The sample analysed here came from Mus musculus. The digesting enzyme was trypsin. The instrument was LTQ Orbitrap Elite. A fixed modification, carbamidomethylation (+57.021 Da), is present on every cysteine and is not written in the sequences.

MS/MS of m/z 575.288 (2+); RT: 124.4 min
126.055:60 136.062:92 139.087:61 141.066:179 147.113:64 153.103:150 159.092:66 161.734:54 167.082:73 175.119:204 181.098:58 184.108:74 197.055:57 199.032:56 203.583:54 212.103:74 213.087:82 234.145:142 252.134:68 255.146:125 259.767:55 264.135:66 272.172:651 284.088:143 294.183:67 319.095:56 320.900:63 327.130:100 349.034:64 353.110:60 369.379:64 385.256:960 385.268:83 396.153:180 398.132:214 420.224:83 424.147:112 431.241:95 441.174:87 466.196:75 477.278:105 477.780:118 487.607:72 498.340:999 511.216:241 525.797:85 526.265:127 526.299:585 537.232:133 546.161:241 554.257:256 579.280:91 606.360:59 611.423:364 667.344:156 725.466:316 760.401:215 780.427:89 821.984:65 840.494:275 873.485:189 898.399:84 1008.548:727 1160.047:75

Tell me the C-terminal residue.
Arginine, symbol R.

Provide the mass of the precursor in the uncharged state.
It comes to 1148.561 Da, via (m/z − 1.00728) × 2.

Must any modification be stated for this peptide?
Yes. Modification(s): phosphorylation on S2.

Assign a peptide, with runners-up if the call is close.
AS[+79.9663]ADNLILPR
Est. probability: 99%

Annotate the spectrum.
141.066 b2-H3PO4 | 175.119 y1 | 212.103 b3-H3PO4 | 255.146 y2-NH3 | 272.172 y2 | 327.130 b4-H3PO4 | 385.256 y3 | 441.174 b5-H3PO4 | 498.340 y4 | 526.299 precursor-H3PO4++ | 554.257 b6-H3PO4 | 611.423 y5 | 667.344 b7-H3PO4 | 725.466 y6 | 780.427 b8-H3PO4 | 840.494 y7

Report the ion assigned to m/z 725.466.
Ion: y6. m/z: 725.466. Corresponds to the last 6 residues (NLILPR), charge 1+.

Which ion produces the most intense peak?
It is y4 at m/z 498.340: the last 4 residues (ILPR), charge 1+.